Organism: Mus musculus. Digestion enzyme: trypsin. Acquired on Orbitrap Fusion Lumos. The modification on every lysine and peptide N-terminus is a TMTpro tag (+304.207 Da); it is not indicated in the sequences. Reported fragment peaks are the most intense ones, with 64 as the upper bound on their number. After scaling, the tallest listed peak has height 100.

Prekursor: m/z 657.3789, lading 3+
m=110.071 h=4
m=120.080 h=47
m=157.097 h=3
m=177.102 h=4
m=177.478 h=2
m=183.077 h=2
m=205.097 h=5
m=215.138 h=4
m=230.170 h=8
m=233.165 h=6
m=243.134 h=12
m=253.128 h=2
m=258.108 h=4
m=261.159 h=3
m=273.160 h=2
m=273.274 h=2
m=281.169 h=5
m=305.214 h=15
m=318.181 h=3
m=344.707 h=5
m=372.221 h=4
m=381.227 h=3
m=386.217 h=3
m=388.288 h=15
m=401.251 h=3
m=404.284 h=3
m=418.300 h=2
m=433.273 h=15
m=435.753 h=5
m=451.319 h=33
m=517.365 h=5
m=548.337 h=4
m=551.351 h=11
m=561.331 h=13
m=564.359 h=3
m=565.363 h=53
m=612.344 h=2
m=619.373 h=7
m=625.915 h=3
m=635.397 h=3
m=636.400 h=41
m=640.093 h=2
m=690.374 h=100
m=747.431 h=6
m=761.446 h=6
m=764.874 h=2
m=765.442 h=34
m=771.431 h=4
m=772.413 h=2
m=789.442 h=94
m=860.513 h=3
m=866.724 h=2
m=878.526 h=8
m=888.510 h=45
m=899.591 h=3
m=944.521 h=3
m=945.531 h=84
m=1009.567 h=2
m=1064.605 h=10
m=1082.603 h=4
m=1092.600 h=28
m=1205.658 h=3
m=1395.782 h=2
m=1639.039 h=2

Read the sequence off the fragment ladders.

The precursor appears at m/z 657.3789 with charge 3+; its neutral mass is 1969.115 Da.

y series, reading in from the C-terminus, initial value water plus a proton (19.018):
y1 451.319: +432.301 = K(+304.21)
y2 565.363: +114.044 = N
y3 636.400: +71.037 = A
y4 765.442: +129.042 = E
y5 878.526: +113.084 = L/I
Taking the last y ion from MH+ leaves 1091.60 = a gap, left open

For the b series, read from the N-terminus and start from a proton (1.007):
b1 433.273: +432.266 = Q with the terminal +304.21
b2 561.331: +128.058 = Q
b3 690.374: +129.043 = E
b4 789.442: +99.068 = V
b5 888.510: +99.068 = V
b6 945.531: +57.021 = G
b7 1092.600: +147.069 = F

Sequence matched: QQEVVGFLEANK (theoretical mass 1969.113 Da). Telling L from I takes more than these masses.

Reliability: very high
Marked peaks: [(690.374, "b3"), (789.442, "b4"), (945.531, "b6"), (565.363, "y2"), (120.080, "imm F"), (888.510, "b5"), (636.400, "y3"), (765.442, "y4"), (451.319, "y1"), (1092.600, "b7"), (433.273, "b1"), (305.214, "tag ion"), (561.331, "b2"), (243.134, "LE internal"), (1064.605, "y7-H2O"), (878.526, "y5"), (619.373, "y3-NH3"), (747.431, "y4-H2O"), (233.165, "FL-CO internal"), (761.446, "a4"), (205.097, "GF internal"), (215.138, "LE-CO internal"), (548.337, "y2-NH3"), (771.431, "b4-H2O"), (177.102, "GF-CO internal"), (258.108, "QE internal"), (860.513, "y5-H2O"), (318.181, "GFL internal"), (261.159, "FL internal"), (157.097, "VG internal"), (772.413, "b4-NH3")]